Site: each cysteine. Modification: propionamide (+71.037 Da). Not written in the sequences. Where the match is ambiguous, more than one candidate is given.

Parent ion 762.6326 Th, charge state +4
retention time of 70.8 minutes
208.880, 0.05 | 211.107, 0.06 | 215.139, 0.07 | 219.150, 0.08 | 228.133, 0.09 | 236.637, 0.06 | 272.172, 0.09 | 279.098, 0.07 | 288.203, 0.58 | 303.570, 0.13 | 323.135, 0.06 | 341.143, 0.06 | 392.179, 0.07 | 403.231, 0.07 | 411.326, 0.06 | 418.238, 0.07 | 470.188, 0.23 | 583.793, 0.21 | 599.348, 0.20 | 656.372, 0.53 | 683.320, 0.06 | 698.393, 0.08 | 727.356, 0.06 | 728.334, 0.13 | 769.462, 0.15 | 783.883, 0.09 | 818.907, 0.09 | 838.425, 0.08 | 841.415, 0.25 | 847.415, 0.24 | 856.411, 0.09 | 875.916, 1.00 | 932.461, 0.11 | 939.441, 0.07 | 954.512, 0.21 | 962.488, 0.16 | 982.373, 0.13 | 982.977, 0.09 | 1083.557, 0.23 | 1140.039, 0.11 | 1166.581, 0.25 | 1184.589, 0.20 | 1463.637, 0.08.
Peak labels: 288.20 is y2, 403.23 is y3, 599.35 is y5, 656.37 is y6, 769.46 is y7, 818.91 is y15^2, 847.42 is y16^2, 875.92 is y17^2, 932.46 is y18^2, 228.13 is b2, 728.33 is b6, 841.42 is b7, 954.51 is b8, 1083.56 is b9, 1184.59 is b10, 982.98 is b18^2, 1140.04 is b21^2, 211.11 is b2-NH3, 1166.58 is b10-H2O, 583.79 is b10-H2O^2, 215.14 is int(TL)
Suggested sequence: VQEYHALLETLGGAEESHENAIGPVDLR, 0.99
Error: +0.6 ppm
Explained intensity: 71%
Bond coverage: 15 of 27
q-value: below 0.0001
Neutral mass: 3046.501 Da

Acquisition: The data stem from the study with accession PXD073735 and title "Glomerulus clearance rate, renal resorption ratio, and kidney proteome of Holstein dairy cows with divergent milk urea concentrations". Sample: Bos taurus. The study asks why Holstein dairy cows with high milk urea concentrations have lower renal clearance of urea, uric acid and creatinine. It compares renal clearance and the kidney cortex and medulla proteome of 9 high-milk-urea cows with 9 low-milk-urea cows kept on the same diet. Peptides were produced with trypsin as the protease. MS used: Q Exactive HF.